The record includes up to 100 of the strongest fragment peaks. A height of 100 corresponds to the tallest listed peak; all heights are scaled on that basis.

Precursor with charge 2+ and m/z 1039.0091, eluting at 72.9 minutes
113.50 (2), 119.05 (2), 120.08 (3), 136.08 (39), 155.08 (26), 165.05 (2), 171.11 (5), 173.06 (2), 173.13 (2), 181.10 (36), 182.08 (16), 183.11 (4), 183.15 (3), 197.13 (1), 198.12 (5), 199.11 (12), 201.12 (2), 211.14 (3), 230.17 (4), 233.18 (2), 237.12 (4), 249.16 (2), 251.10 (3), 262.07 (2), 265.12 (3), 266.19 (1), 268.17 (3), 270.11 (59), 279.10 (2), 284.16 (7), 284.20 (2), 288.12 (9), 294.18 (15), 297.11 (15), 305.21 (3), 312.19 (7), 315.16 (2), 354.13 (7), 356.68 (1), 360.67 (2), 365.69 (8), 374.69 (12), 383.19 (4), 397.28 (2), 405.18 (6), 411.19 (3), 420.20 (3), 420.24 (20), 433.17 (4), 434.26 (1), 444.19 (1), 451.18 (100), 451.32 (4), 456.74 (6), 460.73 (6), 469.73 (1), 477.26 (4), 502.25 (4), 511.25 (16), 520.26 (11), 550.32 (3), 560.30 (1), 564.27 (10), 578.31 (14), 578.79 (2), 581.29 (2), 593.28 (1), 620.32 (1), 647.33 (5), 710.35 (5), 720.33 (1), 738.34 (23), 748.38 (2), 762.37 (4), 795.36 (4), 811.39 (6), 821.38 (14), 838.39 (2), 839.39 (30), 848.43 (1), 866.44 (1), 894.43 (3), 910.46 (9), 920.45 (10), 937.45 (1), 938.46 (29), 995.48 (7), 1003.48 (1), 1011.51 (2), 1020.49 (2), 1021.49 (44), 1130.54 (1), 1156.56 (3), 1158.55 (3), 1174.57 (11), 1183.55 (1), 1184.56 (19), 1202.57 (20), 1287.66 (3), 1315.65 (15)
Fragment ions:
- y1 +Y, 182.08
- y2 +D, 297.11
- y3 +G, 354.13
- y4 +P, 451.18
- y5 +L, 564.27
- y7 +PT, 762.37
- b1 +[TMTpro]-D, 420.24
- b2 +G, 477.26
- b3 +T, 578.31
- b4 +C[Carbamidomethyl], 738.34
- b5 +T, 839.39
- b6 +V, 938.46
- b8 +TY, 1202.57
- b9 +L, 1315.65
- y2-H2O, 279.10
- y4-H2O, 433.17
- y9-H2O, 1020.49
- b3-H2O, 560.30
- b4-H2O, 720.33
- b5-H2O, 821.38
- b6-H2O, 920.45
- b7-H2O, 1021.49
- b8-H2O, 1184.56
- a3, 550.32
- a4, 710.35
- a5, 811.39
- a6, 910.46
- a8, 1174.57
- a9, 1287.66
- internal PG, 155.08
- internal PT-CO, 171.11
- internal GD, 173.06
- internal TV-CO, 173.13
- internal PT-H2O, 181.10
- internal TV-H2O, 183.11
- internal LP-CO, 183.15
- internal PT, 199.11
- internal TV, 201.12
- internal LP, 211.14
- internal TY-CO, 237.12
- internal TY, 265.12
- internal LPG, 268.17
- internal PGD, 270.11
- internal LPT-H2O, 294.18
- internal LPT, 312.19
- internal LPGD, 383.19
- internal PTLPGD, 581.29
- imm(Y), 136.08
- cleaved tag, 305.21
Ranked matches:
1. [TMTpro]-DGTC[Carbamidomethyl]TVTYLPTLPGDY - 0.99
Modified residues: a TMTpro tag on the N-terminus and carbamidomethylation on C4; Formula: C86[13C]7H142N18[15N]2O31S; Theoretical neutral mass: 2076.0046 Da; Mass error: -0.5 ppm; Explained intensity: 79%; Bonds covered: 13 of 15; From protein: Filamin-B (FLNB, O75369); Neutral mass: 2076.004 Da; Termini: one end was not made by the enzyme; Order not fixed by the main ion series: T7-Y8, P10-T11

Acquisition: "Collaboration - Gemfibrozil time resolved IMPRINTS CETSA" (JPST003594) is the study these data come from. The sample was taken from Homo sapiens. Sample details: strain: PC3; fraction: 7. Enzyme: trypsin. How were the spectra acquired? On Q Exactive, using HCD.